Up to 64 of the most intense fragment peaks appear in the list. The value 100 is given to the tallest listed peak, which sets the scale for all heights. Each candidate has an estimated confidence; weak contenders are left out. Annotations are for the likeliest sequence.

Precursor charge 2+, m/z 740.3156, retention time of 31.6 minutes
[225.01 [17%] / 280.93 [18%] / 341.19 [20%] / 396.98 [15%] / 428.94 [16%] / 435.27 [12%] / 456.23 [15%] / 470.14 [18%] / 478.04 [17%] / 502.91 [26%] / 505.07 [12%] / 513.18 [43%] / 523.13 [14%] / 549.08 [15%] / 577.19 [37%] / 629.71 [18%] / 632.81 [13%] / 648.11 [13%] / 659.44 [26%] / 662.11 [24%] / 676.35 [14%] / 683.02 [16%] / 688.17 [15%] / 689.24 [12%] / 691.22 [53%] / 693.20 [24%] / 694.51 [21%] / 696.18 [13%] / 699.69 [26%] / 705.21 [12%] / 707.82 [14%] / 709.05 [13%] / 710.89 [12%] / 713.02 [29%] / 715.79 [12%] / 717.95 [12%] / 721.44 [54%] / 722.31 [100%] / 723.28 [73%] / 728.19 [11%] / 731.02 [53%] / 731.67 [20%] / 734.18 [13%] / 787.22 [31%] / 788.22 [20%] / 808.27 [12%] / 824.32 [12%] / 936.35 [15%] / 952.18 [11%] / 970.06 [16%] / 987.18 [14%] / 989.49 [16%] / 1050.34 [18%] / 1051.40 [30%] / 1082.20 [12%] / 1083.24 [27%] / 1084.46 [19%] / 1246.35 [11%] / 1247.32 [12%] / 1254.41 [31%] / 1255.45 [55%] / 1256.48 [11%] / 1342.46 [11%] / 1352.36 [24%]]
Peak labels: 225.01: b_2+; 396.98: b_4+; 693.20: y_7+; 731.02: precursor-H2O++; 787.22: b_8+; 788.22: b_8+ isotope; 808.27: y_8+; 936.35: y_10+; 987.18: b_10+; 1083.24: y_11+; 1246.35: b_13+; 1255.45: y_13+; 1256.48: y_13+ isotope; 1342.46: y_14+
Sequence: HSGDFGADAQ(deam)GAMSK (95%)
Calculated monoisotopic mass: 1478.6096 Da
Precursor error: +4.8 ppm
Explained intensity: 22%
Backbone bonds with an ion: 8 of 14
Precursor neutral mass: 1478.617 Da
Residues whose order the peaks leave open: G3-D4, G6-A7, A9-Q10, G11-M13, S14-K15

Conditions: Proteolysis: trypsin. Precursors were fragmented using CID. Fragment m/z values are accurate only to about 0.5.